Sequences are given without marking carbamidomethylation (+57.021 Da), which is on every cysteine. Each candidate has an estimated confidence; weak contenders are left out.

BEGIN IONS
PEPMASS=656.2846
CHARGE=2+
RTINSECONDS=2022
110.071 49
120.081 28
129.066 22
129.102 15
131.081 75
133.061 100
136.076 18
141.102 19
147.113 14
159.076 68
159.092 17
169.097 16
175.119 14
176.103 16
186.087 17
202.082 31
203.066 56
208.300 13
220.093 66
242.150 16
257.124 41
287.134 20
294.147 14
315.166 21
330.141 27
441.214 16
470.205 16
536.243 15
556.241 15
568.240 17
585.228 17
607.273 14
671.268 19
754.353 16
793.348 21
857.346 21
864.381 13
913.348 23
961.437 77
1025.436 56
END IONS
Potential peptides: {"SAQPAWDDFM(ox)K": 0.90}
Molecular formula: C58H82N14O19S
Monoisotopic mass: 1310.5601 Da
Precursor error: -4.2 ppm
Explained intensity: 48%
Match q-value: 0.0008
Observed mass: 1310.555 Da
Order taken from the database: S1-A2, P4-A5
Marked peaks:
  961.44 y8-CH4SO
  131.08 a2
  159.08 b2
  1025.44 y8
  120.08 imm F
  857.35 y6
  793.35 y6-CH4SO
  287.13 b3
  671.27 y5
  159.09 imm W
  585.23 internal PAWDD
  568.24 y9-H2O++
  470.21 internal PAWD
  441.21 y3
  129.10 y1-H2O
  556.24 y4
  607.27 y5-CH4SO
  147.11 y1
  294.15 y2
  864.38 y7-CH4SO

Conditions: Enzyme used for proteolysis: trypsin. Fragmentation was carried out by HCD, with Q Exactive as the instrument.